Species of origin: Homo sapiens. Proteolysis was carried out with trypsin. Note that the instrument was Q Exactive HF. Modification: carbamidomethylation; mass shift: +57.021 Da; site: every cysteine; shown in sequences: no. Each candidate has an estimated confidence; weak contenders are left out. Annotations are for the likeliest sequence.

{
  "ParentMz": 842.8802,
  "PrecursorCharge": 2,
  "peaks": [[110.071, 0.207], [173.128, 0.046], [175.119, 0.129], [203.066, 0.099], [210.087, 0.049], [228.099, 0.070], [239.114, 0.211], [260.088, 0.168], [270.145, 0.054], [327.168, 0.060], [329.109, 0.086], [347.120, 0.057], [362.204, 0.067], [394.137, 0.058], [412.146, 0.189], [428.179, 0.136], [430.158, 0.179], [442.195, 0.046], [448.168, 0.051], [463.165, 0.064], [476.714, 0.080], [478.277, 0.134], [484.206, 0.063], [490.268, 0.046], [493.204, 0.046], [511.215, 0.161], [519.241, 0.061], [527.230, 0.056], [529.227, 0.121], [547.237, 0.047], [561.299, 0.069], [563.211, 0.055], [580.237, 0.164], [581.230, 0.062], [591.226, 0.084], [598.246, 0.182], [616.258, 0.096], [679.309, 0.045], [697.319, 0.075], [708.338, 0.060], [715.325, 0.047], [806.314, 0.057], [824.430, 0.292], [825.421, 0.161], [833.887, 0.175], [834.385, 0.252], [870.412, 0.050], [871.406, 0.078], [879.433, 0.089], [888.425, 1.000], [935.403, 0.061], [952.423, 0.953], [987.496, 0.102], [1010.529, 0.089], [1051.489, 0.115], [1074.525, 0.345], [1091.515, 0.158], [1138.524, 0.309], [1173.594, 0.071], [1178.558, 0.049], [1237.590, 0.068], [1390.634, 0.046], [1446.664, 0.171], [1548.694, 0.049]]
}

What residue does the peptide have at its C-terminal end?
Lysine, written K.

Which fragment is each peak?
  362.204 y3 +TNK
  561.299 y5 +AQ
  708.338 y6 +M[Oxidation]
  952.423 y8 +PM[Oxidation]
  476.714 y8++
  1051.489 y9 +V
  1138.524 y10 +S
  1237.590 y11 +V
  203.066 b2 +SD
  260.088 b3 +G
  347.120 b4 +S
  448.168 b5 +T
  547.237 b6 +V
  888.425 y8-CH4SO
  935.403 y8-NH3
  987.496 y9-CH4SO
  1074.525 y10-CH4SO
  1173.594 y11-CH4SO
  329.109 b4-H2O
  430.158 b5-H2O
  529.227 b6-H2O
  616.258 b7-H2O
  715.325 b8-H2O
  519.241 a6
  463.165 internal PM[Oxidation]M[Oxidation]A
  591.226 internal PM[Oxidation]M[Oxidation]AQ

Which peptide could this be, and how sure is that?
1. SDGSTVSVPM[Oxidation]M[Oxidation]AQTNK [confident, 99%]

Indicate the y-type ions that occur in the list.
y3, y5, y6, y8, y9, y10 and y11.

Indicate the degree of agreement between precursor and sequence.
The m/z calculates to 842.8795, so the error is +0.9 ppm.

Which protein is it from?
Plasminogen activator inhibitor 1 (SERPINE1, P05121), residues 215 to 230.